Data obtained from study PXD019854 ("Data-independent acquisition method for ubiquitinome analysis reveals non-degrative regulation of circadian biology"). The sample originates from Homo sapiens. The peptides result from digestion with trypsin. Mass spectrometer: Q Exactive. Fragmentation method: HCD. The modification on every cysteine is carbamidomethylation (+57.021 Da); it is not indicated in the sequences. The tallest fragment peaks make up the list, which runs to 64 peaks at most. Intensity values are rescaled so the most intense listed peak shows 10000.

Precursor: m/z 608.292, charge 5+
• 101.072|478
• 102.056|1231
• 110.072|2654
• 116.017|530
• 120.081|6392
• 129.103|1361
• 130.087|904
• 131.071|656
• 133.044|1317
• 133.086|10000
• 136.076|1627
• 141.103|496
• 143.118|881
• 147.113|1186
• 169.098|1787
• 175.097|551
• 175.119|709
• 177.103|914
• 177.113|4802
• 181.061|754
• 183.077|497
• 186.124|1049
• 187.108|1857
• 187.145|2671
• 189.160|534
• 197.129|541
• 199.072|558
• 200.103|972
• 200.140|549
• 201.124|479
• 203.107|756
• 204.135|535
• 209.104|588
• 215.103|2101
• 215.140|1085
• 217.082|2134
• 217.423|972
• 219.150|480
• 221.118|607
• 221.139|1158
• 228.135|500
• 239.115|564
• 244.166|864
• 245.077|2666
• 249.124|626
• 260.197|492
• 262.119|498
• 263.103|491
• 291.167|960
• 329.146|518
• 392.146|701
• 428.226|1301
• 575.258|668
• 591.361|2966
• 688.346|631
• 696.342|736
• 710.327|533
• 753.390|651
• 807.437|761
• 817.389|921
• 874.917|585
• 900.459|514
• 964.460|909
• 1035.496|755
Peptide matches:
1. VDEFVTHNLSFDEINK[GG]AFELM[Oxidation]HSGK (prob. 99%)
Monoisotopic mass: 3036.4287 Da; Explained intensity: 36%; Cleavages seen: 12 of 24
Annotation:
102.056 immonium E
110.072 immonium H
120.081 immonium F
129.103 y1-H2O
130.087 y1-NH3
147.113 y1
186.124 y2-H2O
187.108 a2
204.135 y2
215.103 b2
291.167 y3
392.146 int(DEF)
428.226 y4
575.258 y5
688.346 y6
696.342 y11²⁺
753.390 y7-CH4SO
817.389 y7
874.917 y14²⁺
900.459 y8-CH4SO
964.460 y8
1035.496 y9